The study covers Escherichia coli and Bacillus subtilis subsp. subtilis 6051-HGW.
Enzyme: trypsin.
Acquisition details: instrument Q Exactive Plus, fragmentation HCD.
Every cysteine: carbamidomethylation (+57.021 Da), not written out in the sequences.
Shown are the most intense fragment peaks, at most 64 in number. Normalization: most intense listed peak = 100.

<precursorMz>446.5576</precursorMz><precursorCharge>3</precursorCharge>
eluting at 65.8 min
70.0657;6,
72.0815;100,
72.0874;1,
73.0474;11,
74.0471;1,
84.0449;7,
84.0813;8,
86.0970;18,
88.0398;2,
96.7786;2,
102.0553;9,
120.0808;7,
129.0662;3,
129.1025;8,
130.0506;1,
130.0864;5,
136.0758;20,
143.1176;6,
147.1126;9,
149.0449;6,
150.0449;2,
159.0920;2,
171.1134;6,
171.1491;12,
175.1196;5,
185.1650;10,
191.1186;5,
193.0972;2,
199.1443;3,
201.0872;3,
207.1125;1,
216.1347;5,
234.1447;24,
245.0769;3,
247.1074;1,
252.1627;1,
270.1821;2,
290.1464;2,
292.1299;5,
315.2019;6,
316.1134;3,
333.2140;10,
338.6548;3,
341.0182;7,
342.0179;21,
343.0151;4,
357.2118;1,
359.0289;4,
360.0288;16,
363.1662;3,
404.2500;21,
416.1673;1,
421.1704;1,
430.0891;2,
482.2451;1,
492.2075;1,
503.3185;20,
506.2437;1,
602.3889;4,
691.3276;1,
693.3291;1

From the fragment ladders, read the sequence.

The neutral mass is 1336.651 Da for the 3+ precursor at m/z 446.5576.

We read the y series from the C-terminus, starting from water plus a proton (19.018):
y1 147.1126: +128.0948 = K
y2 234.1447: +87.0321 = S
y3 333.2140: +99.0693 = V
y4 404.2500: +71.0360 = A
y5 503.3185: +99.0685 = V
y6 602.3889: +99.0704 = V
From the last y ion up to MH+: 735.27 = a stretch of undetermined residues

The b series is read from the N-terminus and starts from a proton (1.007):
b ion 129.0662: +128.0589 = a gap that may be Q, or A + G (this step gives no order)
b ion 292.1299: +163.0637 = Y
b ion 363.1662: +71.0363 = A
b ion 492.2075: +129.0413 = E

Joining the ladders at b 492.2075 and y 602.3889: 244.07 = a gap that may be D + E, or M(+15.99) + P (this step gives no order)

These steps get as far as [128.0589 Da]YAE[244.07 Da]VVAVSK, leaving the gaps open.

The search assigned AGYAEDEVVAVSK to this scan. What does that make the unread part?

128.0589: AG, 128.059 by calculation
244.07: DE, 244.070 by calculation
Total: 1336.651 Da calculated, 1336.651 Da from the precursor.

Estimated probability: 99%
Assignments:
72.0815 → V immonium
234.1447 → y2
404.2500 → y4
503.3185 → y5
136.0758 → Y immonium
171.1491 → VV-CO internal
333.2140 → y3
102.0553 → E immonium
147.1126 → y1
129.1025 → y1-H2O
84.0813 → K-NH3 immonium
84.0449 → E-H2O immonium
171.1134 → VA internal
315.2019 → y3-H2O
143.1176 → VA-CO internal
216.1347 → y2-H2O
130.0864 → y1-NH3
292.1299 → b3
602.3889 → y6
245.0769 → ED internal
129.0662 → b2
201.0872 → AE internal
363.1662 → b4
199.1443 → VV internal
316.1134 → AED internal
270.1821 → VVA internal
88.0398 → D immonium
252.1627 → y5++
357.2118 → y7-H2O++
421.1704 → GYAE internal
492.2075 → b5